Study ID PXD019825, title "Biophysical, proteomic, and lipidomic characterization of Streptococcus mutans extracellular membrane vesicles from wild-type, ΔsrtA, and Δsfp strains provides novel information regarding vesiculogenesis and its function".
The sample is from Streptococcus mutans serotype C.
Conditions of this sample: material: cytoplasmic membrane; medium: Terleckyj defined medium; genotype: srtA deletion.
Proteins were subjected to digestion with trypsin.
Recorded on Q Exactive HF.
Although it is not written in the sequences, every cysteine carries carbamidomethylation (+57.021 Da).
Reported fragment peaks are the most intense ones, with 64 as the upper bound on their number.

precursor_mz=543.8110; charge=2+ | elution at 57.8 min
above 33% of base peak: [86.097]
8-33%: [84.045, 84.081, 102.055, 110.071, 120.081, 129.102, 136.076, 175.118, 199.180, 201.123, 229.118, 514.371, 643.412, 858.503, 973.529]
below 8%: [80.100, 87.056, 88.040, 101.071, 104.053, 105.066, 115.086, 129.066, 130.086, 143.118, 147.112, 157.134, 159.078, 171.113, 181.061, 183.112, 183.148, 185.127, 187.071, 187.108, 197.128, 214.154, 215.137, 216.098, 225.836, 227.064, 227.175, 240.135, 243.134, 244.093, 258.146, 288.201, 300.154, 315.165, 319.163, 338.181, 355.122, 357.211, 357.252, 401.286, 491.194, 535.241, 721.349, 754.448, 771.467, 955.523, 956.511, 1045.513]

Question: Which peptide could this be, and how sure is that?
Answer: IDSQELLLR
Chance of being right: 0.99
Competing matches: none close

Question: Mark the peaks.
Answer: immonium L/I (86.097), y7 (858.503), y8 (973.529), a2 (201.123), y5 (643.412), y1 (175.118), b2 (229.118), y4 (514.371), immonium E-H2O (84.045), LL-CO internal (199.180), immonium E (102.055), y3 (401.286), immonium Q (101.071), y2 (288.201), y6 (771.467), SQ internal (216.098), EL-CO internal (215.137), y8-H2O (955.523), y8-NH3 (956.511), EL internal (243.134), y6-NH3 (754.448), immonium D (88.040), LL internal (227.175)

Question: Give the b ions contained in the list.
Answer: b2.